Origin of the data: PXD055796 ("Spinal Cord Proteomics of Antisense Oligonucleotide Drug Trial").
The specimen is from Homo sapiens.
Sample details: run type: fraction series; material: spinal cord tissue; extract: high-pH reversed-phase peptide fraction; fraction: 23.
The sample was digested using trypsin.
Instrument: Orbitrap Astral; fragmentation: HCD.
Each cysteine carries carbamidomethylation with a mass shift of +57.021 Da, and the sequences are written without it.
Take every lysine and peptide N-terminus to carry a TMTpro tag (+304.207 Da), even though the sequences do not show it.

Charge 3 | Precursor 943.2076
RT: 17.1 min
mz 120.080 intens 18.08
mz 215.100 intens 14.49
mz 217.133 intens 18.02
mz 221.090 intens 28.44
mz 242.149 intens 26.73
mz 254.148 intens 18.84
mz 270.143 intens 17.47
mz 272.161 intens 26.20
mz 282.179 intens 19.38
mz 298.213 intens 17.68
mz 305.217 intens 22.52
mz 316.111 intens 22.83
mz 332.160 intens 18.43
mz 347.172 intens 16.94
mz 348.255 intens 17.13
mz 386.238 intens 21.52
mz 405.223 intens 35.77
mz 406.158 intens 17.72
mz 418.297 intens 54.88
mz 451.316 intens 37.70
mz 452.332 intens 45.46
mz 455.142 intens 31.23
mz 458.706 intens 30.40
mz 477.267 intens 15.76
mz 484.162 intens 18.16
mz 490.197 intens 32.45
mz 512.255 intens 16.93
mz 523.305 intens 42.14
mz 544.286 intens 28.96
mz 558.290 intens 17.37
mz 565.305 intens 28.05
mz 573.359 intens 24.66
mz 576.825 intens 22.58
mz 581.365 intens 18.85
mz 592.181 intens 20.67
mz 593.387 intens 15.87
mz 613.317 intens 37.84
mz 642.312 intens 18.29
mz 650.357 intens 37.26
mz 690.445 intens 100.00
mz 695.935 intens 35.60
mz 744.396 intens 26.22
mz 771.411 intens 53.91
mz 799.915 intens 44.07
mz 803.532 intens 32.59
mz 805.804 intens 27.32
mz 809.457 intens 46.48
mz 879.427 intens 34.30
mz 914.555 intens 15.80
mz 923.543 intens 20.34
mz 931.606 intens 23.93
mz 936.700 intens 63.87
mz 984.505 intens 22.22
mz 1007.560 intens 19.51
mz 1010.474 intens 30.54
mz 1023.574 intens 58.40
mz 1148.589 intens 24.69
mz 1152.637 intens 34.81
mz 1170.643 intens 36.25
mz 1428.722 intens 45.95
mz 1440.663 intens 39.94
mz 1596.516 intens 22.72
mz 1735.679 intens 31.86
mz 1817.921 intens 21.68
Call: LYNNITFEELGALLEIPAAK
Confidence: high
Mods: only the fixed ones | Monoisotopic mass: 2826.6028 Da | Protein: COP9 signalosome complex subunit 4 (COPS4, Q9BT78) | Residues: 315-334 | Species: Homo sapiens | Measured neutral mass: 2826.601 Da | Residues the ladder does not order: I5-T6, L10-E15
Fragment assignments: 120.08: Imm-F; 242.15: internal-LGA; 282.18: internal-IPA; 298.21: internal-ALL; 406.16: internal-FEE; 418.30: b(1); 451.32: y(1); 581.37: b(2); 593.39: y(3); 690.45: y(4); 803.53: y(5); 809.46: b(4); 914.56: y(6)-H2O; 1023.57: b(6); 1152.64: b(7)-H2O; 1170.64: b(7); 1428.72: b(9)